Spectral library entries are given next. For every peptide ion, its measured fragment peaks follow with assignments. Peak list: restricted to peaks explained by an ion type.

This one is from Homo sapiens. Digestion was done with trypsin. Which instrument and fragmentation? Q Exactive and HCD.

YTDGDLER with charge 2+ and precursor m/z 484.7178
74.060(2) immonium T; 84.044(1) immonium E-H2O; 86.096(4) immonium L/I
88.039(2) immonium D; 136.075(100) immonium Y; 158.092(1) y1-NH3
175.118(13) y1; 189.087(1) int TD-CO; 217.081(1) int TD
237.122(28) a2; 243.132(1) int LE; 247.106(2) b2-H2O
265.116(6) b2; 287.133(2) y2-NH3; 288.082(2) int DGD
304.159(2) y2; 362.133(1) b3-H2O; 417.243(16) y3
532.268(2) y4; 589.290(22) y5; 687.294(1) y6-NH3
704.316(34) y6; 787.347(2) y7-H2O; 805.363(18) y7
Reliability: secure

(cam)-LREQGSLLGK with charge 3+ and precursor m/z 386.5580
84.044(25) immonium E-H2O; 84.081(25) immonium K-NH3; 86.096(96) immonium L/I
101.071(7) immonium Q; 102.054(8) immonium E; 112.086(4) immonium R-NH3
129.102(33) y1-H2O; 130.085(16) y1-NH3; 143.117(100) a1
147.112(23) y1; 159.112(4) y3^2; 173.128(7) int SL-CO
186.123(14) y2-H2O; 187.106(5) y2-NH3; 201.122(4) int SL
204.133(75) y2; 240.132(10) int GSL-H2O; 258.143(5) int GSL
292.659(4) b4^2; 317.216(47) y3; 327.210(4) b2
428.259(9) a3; 430.301(12) y4; 456.251(8) b3
485.767(6) y9-NH3^2; 494.279(14) y9^2; 517.328(9) y5
574.352(15) y6; 584.312(4) b4; 641.334(8) b5
685.378(4) y7-NH3; 710.352(4) b6-H2O; 711.337(7) b6-NH3
728.363(8) b6; 841.441(5) b7
Reliability: probable

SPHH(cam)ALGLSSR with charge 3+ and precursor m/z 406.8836
86.097(100) immonium L/I; 110.071(46) immonium H; 112.087(7) immonium R-NH3
157.097(13) a2; 158.092(11) y1-NH3; 175.119(38) y1
185.092(12) b2; 249.615(9) b4-H2O^2; 258.619(32) b4^2
262.150(7) y2; 349.182(28) y3; 377.871(14) y10^3
449.249(31) y8^2; 462.265(8) y4; 517.776(9) y9^2
519.288(59) y5; 587.265(7) b5; 632.373(15) y6
703.411(20) y7
Reliability: probable
Alternatives: SPH(cam)HALGLSSR - outside chance

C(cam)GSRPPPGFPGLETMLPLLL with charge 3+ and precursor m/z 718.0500
227.173(13) y2-H2O; 245.184(33) y2; 268.163(13) int PGL
324.227(29) int LPL; 397.207(27) int PGLE; 455.323(26) y4
461.187(24) b4; 498.251(13) int PGLET; 555.757(22) b11^2
612.302(21) b12^2; 676.820(32) b13^2; 699.443(27) y6
727.344(38) b14^2; 783.862(19) b15-H2O^2; 784.357(22) b15-NH3^2
792.863(15) b15^2; 849.403(11) b16^2; 849.910(15) b16^2 isotope
928.441(29) a9; 956.432(100) b9; 1223.585(8) b12
Reliability: secure